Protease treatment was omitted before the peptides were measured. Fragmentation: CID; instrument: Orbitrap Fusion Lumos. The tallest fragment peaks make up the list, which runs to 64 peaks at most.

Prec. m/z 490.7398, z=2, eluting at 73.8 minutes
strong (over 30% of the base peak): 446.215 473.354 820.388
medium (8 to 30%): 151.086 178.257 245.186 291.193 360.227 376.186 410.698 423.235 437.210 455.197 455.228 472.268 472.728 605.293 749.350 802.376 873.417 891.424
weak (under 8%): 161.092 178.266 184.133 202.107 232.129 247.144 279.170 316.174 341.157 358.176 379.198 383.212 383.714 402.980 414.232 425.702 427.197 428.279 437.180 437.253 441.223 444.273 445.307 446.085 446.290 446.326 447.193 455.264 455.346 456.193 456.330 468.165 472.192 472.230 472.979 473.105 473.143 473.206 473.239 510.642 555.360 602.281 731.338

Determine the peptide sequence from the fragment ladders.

Precursor record: m/z 490.7398 | charge 2+ | neutral mass 979.465 Da.

From the C-terminus, the y series, with water plus one proton (19.018) as its origin:
y2 161.092: +142.074 = possibly A + A
y3 232.129: +71.037 = A
y4 379.198: +147.069 = F
y6 605.293: +226.095 = tentatively E + P, order unknown
Gap between the last y ion and the whole peptide (MH+): 375.18 = a gap that this step does not resolve

b series, read from the N-terminus, starting from a proton (1.007):
b ion 376.186: +375.179 = a gap that this step does not resolve
b ion 473.239: +97.053 = P
b ion 602.281: +129.042 = E
b ion 749.350: +147.069 = F
b ion 820.388: +71.038 = A
b ion 891.424: +71.036 = A
From the final b ion to the full peptide (MH+, water subtracted): 71.04 = A

From these steps alone: [375.179]PEFAAA.

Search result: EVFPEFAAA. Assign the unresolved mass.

- EVF: calculated 375.179, observed 375.179
Peptide mass: 979.465 Da (calculated).

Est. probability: 0.99
Assignments:
161.092	y2
232.129	y3
358.176	b3-H2O
376.186	b3
379.198	y4
455.228	b4-H2O
473.239	b4
602.281	b5
605.293	y6
731.338	b6-H2O
749.350	b6
802.376	b7-H2O
820.388	b7
873.417	b8-H2O
891.424	b8